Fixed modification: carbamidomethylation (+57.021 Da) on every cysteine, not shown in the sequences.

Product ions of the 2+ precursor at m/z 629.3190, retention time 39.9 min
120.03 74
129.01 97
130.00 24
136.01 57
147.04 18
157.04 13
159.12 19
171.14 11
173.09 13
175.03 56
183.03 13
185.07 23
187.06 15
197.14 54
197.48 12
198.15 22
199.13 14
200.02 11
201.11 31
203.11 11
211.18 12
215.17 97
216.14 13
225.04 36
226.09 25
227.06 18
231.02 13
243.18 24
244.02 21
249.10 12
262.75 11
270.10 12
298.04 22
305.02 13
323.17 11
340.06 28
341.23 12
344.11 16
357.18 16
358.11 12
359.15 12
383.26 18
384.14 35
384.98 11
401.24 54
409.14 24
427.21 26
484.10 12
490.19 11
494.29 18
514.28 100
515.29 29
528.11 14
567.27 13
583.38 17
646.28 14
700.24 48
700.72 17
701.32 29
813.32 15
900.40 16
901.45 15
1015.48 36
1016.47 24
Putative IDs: {"ELDSLADLPER": "confident, 99%"}
Bond coverage: 7 of 10 | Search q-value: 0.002 | Protein match: Ankyrin repeat domain-containing protein 12 (ANKRD12, Q6UB98) | Protein's organism: Homo sapiens | Neutral mass: 1256.623 Da | Order not fixed by the main ion series: E1-L2, A6-D7, P9-E10
Matched peaks:
- 175.03: y(1) +R
- 401.24: y(3) +PE
- 514.28: y(4) +L
- 700.24: y(6) +AD
- 813.32: y(7) +L
- 900.40: y(8) +S
- 1015.48: y(9) +D
- 243.18: b(2) +EL
- 157.04: y(1)-18
- 383.26: y(3)-18
- 225.04: b(2)-18
- 340.06: b(3)-18
- 427.21: b(4)-18
- 215.17: a(2)
- 515.29: y(4)+i
- 1016.47: y(9)+i

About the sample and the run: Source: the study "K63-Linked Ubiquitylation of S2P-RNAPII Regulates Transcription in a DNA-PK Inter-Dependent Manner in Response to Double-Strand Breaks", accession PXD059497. Species sampled: Homo sapiens. Sample details: strain: U2OS; material: cell lysate immunoprecipitate; treatment: untreated control; antibody: control IgG; extract: immunoprecipitation, on-bead digestion. Cleaved with trypsin. Data were collected with HCD fragmentation on Orbitrap Fusion Lumos. MS2 resolution: low (0.5 m/z tolerance).